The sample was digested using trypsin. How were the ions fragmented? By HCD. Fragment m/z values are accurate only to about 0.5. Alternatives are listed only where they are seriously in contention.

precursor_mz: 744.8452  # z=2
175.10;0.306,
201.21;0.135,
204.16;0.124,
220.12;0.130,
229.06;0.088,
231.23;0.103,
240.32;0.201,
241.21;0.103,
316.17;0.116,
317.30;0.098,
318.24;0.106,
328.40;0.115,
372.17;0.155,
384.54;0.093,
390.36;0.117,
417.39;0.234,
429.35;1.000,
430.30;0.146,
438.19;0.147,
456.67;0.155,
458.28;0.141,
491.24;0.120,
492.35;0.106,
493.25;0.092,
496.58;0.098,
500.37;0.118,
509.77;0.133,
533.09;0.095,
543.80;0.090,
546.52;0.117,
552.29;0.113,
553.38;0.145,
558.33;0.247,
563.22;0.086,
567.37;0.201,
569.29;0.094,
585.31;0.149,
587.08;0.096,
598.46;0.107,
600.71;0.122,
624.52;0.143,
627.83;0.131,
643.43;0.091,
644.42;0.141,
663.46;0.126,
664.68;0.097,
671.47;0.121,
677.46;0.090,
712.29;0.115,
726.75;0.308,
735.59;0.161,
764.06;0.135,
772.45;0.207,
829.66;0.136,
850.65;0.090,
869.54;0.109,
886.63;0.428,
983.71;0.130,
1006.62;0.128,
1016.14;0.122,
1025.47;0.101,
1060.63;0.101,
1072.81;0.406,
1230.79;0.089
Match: EEGTGEGGTLEPGQK - 99%
Modifications: none | Monoisotopic mass: 1487.6740 Da | Intensity explained: 36% | Cleavages seen: 9 of 14 | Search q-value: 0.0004 | Protein match: Lysine--tRNA ligase (lysS, Q9RXE1) | Organism: Deinococcus radiodurans | Precursor neutral mass: 1487.676 Da | Order taken from the database: G5-E6, P12-K15
Peak labels: 429.35 [y_4], 558.33 [y_5 +E], 671.47 [y_6 +L], 772.45 [y_7 +T], 829.66 [y_8 +G], 886.63 [y_9 +G], 1072.81 [y_11 +GE], 1230.79 [y_13 +GT], 316.17 [b_3 +EEG], 417.39 [b_4 +T], 1060.63 [b_11], 869.54 [y_9-NH3], 585.31 [b_6-H2O], 231.23 [a_2], 430.30 [y_4 M+1]